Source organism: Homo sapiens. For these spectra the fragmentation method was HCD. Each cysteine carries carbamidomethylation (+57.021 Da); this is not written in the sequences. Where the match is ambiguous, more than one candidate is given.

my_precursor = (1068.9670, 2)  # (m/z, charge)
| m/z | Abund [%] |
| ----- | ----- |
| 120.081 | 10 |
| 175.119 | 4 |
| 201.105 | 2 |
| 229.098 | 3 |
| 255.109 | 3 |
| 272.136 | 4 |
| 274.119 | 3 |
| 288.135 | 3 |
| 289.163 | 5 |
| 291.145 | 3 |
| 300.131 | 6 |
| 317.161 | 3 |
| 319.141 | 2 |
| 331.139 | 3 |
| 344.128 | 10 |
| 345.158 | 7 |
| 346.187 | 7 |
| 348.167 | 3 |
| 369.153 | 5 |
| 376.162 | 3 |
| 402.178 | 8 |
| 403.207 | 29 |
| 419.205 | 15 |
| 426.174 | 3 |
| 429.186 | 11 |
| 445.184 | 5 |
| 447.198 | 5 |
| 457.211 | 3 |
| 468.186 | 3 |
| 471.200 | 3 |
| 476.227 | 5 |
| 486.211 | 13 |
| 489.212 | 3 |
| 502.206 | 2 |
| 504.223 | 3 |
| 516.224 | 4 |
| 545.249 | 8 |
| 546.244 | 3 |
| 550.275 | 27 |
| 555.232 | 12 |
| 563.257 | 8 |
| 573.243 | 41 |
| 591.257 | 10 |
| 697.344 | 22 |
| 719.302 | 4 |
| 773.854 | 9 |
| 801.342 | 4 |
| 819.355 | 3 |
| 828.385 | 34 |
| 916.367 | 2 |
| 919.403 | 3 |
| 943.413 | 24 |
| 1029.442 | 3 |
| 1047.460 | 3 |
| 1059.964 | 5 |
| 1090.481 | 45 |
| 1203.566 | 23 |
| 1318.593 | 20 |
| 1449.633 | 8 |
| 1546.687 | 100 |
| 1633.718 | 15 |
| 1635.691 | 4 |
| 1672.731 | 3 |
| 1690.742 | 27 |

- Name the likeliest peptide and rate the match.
  1. GAGGGFGSPMDIFDMFFGGGGR (confident)

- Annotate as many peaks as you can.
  {"y14": 1546.69, "y10": 1090.48, "b8-H2O": 573.24, "y8": 828.39, "y5": 403.21, "y6": 550.28, "y16": 1690.74, "y9": 943.41, "y11": 1203.57, "y7": 697.34, "y12": 1318.59, "a6": 419.21, "y15": 1633.72, "b7-H2O": 486.21, "b6-H2O": 429.19, "b8": 591.26, "immonium F": 120.08, "PMD internal": 344.13, "y14(2+)": 773.85, "y13": 1449.63, "a8": 563.26, "y4": 346.19, "b5": 300.13, "b6": 447.20, "y3": 289.16, "a7": 476.23, "parent-H2O(2+)": 1059.96, "y1": 175.12, "y3-NH3": 272.14, "b10-H2O": 801.34, "PMDI internal": 457.21, "b12": 1047.46, "b12-H2O": 1029.44, "b7": 504.22, "y17(2+)": 919.40, "y16-H2O": 1672.73, "b10": 819.36, "b11-H2O": 916.37, "GGGF internal": 319.14}